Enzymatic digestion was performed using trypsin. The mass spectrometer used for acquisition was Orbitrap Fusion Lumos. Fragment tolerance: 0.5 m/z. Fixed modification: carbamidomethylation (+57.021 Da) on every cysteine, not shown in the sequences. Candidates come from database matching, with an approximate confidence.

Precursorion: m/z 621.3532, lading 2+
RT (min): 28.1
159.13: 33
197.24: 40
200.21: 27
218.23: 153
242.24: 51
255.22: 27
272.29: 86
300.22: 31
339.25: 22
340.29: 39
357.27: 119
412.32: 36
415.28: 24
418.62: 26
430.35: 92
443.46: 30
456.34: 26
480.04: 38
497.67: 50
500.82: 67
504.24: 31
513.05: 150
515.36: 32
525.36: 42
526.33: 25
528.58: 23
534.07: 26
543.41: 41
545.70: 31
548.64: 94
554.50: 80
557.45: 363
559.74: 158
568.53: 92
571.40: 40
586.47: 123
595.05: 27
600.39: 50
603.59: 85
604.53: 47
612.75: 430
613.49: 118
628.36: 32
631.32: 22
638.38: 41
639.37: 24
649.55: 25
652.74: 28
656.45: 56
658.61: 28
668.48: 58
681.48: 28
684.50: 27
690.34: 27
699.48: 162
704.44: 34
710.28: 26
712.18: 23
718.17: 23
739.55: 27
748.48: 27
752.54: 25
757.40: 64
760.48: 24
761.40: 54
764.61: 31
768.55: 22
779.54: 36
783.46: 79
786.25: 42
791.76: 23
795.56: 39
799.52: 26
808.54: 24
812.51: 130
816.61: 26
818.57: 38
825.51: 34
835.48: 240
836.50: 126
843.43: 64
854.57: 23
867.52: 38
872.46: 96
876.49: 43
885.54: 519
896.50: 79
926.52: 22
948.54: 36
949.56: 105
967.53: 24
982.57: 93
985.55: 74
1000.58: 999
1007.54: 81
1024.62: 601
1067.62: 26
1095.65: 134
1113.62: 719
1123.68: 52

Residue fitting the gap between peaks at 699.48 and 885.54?
The observed gap, 186.06, agrees with the residue mass of tryptophan (W), 186.08.

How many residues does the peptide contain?
It has 10 residues.

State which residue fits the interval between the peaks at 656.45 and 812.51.
Spacing 156.06 -> arginine (R), residue mass 156.10.

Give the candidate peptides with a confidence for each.
KLDWLRPDAK
Confidence: 0.99

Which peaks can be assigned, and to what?
159.13 -> immonium W, 200.21 -> y2-H2O, 218.23 -> y2, 242.24 -> b2, 339.25 -> b3-H2O, 340.29 -> b3-NH3, 357.27 -> b3, 412.32 -> y4-H2O, 430.35 -> y4, 513.05 -> b8 2+, 515.36 -> a4, 525.36 -> b4-H2O, 543.41 -> b4, 548.64 -> b9 2+ or y9-H2O 2+, 557.45 -> y9 2+, 586.47 -> y5, 612.75 -> p-H2O 2+, 638.38 -> b5-H2O, 656.45 -> b5, 681.48 -> y6-H2O, 699.48 -> y6, 795.56 -> b6-NH3, 812.51 -> b6, 867.52 -> y7-H2O, 885.54 -> y7, 982.57 -> y8-H2O, 1000.58 -> y8, 1007.54 -> b8-NH3, 1024.62 -> b8, 1095.65 -> b9, 1113.62 -> y9

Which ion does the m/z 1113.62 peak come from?
Peak at m/z 1113.62, assigned y9: the last 9 residues (LDWLRPDAK), charge 1+.

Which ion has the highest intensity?
m/z 1000.58 is labelled y8, which refers to the last 8 residues (DWLRPDAK), charge 1+.

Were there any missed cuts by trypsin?
The enzyme failed to cut after K1, giving a count of 1.

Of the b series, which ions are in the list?
b2, b3, b4, b5, b6, b8 and b9.